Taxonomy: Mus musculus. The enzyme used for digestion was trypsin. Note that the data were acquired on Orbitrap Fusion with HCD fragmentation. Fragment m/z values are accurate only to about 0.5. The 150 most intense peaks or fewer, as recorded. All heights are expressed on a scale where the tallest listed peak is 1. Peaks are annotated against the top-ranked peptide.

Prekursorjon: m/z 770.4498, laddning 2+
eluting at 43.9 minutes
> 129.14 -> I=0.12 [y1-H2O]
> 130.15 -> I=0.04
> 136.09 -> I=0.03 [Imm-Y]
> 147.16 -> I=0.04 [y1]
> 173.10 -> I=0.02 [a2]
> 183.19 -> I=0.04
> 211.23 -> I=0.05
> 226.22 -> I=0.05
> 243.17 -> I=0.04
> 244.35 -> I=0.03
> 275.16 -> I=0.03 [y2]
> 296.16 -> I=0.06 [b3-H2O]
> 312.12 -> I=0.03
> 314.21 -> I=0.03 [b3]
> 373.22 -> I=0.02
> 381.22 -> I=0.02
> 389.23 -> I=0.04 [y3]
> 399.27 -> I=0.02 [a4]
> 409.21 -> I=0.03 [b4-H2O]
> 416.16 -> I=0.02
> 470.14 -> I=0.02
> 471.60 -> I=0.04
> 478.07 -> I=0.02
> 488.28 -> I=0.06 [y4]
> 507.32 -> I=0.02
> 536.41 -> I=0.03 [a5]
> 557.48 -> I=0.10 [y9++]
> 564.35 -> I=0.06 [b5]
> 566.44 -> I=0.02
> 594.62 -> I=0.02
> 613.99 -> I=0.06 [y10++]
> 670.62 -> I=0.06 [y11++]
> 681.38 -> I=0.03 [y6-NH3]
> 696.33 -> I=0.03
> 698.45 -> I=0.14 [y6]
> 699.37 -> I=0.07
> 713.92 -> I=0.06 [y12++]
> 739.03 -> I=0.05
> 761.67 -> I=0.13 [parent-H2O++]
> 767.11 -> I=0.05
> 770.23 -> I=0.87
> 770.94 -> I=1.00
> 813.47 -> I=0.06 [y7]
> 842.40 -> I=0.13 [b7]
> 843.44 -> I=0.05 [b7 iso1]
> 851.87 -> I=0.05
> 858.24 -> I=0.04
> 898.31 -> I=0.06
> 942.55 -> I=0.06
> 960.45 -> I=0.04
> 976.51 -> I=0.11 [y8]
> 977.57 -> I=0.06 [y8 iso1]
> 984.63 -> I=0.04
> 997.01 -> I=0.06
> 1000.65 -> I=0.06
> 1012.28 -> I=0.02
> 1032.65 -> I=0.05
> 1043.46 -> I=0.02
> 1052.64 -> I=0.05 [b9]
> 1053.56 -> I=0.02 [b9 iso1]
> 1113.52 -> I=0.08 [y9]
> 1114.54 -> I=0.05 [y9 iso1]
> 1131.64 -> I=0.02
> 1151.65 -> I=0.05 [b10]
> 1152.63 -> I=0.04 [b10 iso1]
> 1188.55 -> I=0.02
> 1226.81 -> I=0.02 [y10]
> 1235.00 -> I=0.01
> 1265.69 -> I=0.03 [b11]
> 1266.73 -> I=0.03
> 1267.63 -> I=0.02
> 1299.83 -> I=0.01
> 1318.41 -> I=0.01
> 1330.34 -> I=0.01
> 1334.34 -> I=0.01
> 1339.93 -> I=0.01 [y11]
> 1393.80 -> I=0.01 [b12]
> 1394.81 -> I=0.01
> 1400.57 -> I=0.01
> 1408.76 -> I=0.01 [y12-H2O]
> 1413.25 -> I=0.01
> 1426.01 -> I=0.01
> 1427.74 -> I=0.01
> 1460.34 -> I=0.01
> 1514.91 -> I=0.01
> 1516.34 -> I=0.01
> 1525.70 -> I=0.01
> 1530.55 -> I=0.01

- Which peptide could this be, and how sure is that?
  LSLLHYDPIVNKK (confidence 0.99)

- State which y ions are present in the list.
  y1, y2, y3, y4, y6, y7, y8, y9, y10, y11 and y12.